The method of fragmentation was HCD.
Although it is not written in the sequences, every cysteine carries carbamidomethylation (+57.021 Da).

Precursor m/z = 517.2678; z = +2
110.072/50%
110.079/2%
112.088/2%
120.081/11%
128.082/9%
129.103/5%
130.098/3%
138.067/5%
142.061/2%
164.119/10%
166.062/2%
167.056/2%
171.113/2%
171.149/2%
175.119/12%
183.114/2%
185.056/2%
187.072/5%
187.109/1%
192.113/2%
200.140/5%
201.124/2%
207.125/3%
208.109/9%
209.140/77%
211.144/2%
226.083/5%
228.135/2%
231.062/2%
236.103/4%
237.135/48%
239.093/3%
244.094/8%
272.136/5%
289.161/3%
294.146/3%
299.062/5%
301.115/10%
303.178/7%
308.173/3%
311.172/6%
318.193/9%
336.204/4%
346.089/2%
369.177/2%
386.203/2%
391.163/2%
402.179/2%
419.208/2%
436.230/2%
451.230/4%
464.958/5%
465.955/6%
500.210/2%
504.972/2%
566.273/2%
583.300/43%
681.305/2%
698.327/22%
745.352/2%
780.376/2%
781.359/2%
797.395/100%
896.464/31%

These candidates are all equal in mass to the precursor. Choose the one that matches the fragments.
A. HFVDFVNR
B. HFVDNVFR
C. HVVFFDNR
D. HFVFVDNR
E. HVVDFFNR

E, peptide HVVDFFNR.

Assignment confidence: almost certain
Assignments:
175.119  y1
289.161  y2
436.230  y3
583.300  y4
698.327  y5
797.395  y6
896.464  y7
237.135  b2
336.204  b3
451.230  b4
272.136  y2-NH3
419.208  y3-NH3
566.273  y4-NH3
681.305  y5-NH3
780.376  y6-NH3
318.193  b3-H2O
209.140  a2
110.072  immonium H
112.088  immonium R-NH3
120.081  immonium F